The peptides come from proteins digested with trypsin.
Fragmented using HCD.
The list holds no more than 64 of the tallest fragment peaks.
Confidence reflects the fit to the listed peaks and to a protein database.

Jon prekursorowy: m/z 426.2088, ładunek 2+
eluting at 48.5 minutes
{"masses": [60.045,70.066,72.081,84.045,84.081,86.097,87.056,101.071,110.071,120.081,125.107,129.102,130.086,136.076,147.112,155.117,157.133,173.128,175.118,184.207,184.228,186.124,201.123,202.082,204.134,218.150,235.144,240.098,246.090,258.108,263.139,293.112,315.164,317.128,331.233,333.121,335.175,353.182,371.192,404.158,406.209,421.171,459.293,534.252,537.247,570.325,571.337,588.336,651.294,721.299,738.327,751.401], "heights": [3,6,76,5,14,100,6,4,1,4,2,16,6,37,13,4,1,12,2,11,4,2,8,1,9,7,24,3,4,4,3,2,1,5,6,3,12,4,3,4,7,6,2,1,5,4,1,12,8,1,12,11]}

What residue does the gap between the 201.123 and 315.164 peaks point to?
The gap equals 114.041 and corresponds to asparagine (N), which has a residue mass of 114.043.

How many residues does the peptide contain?
8 residues in total.

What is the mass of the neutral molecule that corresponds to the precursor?
850.403 Da. Working: subtract the proton mass 1.00728 from the m/z, then multiply by 2.

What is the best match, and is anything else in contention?
LSNMAMGK (99%)

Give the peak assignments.
147.112 y1
204.134 y2
335.175 y3
406.209 y4
537.247 y5
651.294 y6
738.327 y7
201.123 b2
315.164 b3
129.102 y1-H2O
130.086 y1-NH3
186.124 y2-H2O
721.299 y7-NH3
173.128 a2
317.128 int NMA
333.121 int SNM
404.158 int SNMA
60.045 immonium S
84.081 immonium K-NH3
86.097 immonium L/I
87.056 immonium N